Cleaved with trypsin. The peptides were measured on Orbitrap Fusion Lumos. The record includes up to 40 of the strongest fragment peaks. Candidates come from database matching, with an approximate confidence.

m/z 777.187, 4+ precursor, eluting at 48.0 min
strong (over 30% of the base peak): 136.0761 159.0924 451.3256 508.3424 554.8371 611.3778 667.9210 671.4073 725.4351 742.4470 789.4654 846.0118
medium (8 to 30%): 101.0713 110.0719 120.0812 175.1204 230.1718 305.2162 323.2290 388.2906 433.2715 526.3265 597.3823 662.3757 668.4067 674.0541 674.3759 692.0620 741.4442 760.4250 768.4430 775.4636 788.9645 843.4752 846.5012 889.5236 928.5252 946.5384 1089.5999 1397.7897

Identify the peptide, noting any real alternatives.
[TMTpro]-EK[TMTpro]GQGLLDQISNQASWAYGK[TMTpro]
Probability correct: 0.99

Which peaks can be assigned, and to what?
451.3256,y1
508.3424,y2
671.4073,y3
742.4470,y4
928.5252,y5
526.3265,b4^2+
554.8371,b5^2+
611.3778,b6^2+
667.9210,b7^2+
725.4351,b8^2+
789.4654,b9^2+
846.0118,b10^2+
889.5236,b11^2+
946.5384,b12^2+
1089.5999,b15^2+
101.0713,immonium Q
136.0761,immonium Y
159.0924,immonium W
305.2162,cleaved tag

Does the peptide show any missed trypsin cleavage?
1 (after K2).

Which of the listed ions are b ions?
b4, b5, b6, b7, b8, b9, b10, b11, b12 and b15.

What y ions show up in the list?
y1, y2, y3, y4 and y5.